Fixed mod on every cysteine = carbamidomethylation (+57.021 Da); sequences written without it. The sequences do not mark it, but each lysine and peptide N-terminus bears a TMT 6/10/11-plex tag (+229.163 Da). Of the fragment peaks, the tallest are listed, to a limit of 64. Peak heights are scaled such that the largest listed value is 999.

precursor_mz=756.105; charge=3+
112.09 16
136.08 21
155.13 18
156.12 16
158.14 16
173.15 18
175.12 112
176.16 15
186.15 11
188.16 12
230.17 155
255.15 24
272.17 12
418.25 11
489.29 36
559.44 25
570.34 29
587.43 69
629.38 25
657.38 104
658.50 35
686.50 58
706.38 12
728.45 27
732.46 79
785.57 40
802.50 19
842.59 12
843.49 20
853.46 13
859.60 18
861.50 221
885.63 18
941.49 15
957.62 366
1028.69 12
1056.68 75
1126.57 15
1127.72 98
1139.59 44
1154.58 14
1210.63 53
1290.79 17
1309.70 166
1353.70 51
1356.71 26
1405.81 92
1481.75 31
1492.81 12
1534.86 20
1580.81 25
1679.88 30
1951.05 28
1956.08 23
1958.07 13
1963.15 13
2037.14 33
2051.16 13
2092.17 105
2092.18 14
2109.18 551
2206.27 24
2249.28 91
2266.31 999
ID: KVVGDVAYDEAKER
Posterior probability: 99%
PTMs: only the fixed ones | Elemental formula: C92[13C]12H171N22[15N]3O30 | Calculated monoisotopic mass: 2265.2937 Da | Bond coverage: 12 of 13 | From protein: C-1-tetrahydrofolate synthase, cytoplasmic (MTHFD1, P11586) | Location: 251-264 | Taxon: Homo sapiens
Identified fragments:
112.09 16 imm R-NH3
136.08 21 imm Y
155.13 18 none
156.12 16 none
158.14 16 none
173.15 18 none
175.12 112 y1
176.16 15 none
186.15 11 none
188.16 12 none
230.17 155 tag ion
255.15 24 none
272.17 12 none
418.25 11 none
489.29 36 none
559.44 25 a1
570.34 29 none
587.43 69 b1
629.38 25 none
657.38 104 none
658.50 35 a2
686.50 58 b2
706.38 12 none
728.45 27 none
732.46 79 y4
785.57 40 b3
802.50 19 none
842.59 12 b4
843.49 20 y5-H2O
853.46 13 none
859.60 18 none
861.50 221 y5
885.63 18 none
941.49 15 none
957.62 366 b5
1028.69 12 a6
1056.68 75 b6
1126.57 15 none
1127.72 98 b7
1139.59 44 y7
1154.58 14 none
1210.63 53 y8
1290.79 17 b8
1309.70 166 y9
1353.70 51 none
1356.71 26 none
1405.81 92 b9
1481.75 31 y11
1492.81 12 none
1534.86 20 b10
1580.81 25 y12
1679.88 30 y13
1951.05 28 none
1956.08 23 none
1958.07 13 none
1963.15 13 b12
2037.14 33 none
2051.16 13 none
2092.17 105 none
2092.18 14 b13
2109.18 551 none
2206.27 24 none
2249.28 91 none
2266.31 999 p

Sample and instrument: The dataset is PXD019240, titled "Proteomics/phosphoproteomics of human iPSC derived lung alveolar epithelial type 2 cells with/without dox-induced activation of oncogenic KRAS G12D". The sample material stems from Homo sapiens. Sample details: strain: iPSC line with NKX2-1 GFP and SFTPC tdTomato reporters; material: iPSC-derived alveolar epithelial type 2 cells; genotype: doxycycline-inducible KRAS G12D in AAVS1; extract: whole proteome; tmt mix: doxycycline vs vehicle. The digesting enzyme was trypsin. Which instrument? Q Exactive HF-X. The peak lists were processed by MaxQuant, which moves fragments of known charge to their 1+ m/z.